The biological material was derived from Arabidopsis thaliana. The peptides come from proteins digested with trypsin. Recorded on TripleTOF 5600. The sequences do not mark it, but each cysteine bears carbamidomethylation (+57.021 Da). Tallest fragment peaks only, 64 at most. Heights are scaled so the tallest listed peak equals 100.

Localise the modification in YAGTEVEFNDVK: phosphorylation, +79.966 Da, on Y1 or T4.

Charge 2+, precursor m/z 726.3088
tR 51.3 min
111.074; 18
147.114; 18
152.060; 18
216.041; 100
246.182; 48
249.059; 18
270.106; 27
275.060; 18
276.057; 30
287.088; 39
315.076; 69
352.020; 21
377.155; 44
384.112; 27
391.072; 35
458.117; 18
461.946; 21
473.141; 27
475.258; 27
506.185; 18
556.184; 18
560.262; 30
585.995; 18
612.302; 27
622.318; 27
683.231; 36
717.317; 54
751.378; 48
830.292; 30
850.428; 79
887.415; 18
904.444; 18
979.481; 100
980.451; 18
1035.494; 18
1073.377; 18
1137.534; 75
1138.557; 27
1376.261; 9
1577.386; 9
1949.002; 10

b2+ at 315.076 and y10+ at 1137.534 can be matched with the modification on Y1, but not with it on T4. Site assignment: Y1 (Y[Phospho]AGTEVEFNDVK).

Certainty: 0.99
Peak labels: 147.114: y1+, 216.041: a1+, 246.182: y2+, 315.076: b2+, 473.141: b4+, 475.258: y4+, 506.185: int. EFND, 560.262: y10-H2O++, 622.318: y5+, 683.231: b6-H2O+, 717.317: precursor-H2O++, 830.292: b7+, 850.428: y7+, 979.481: y8+, 1073.377: b9-H2O+, 1137.534: y10+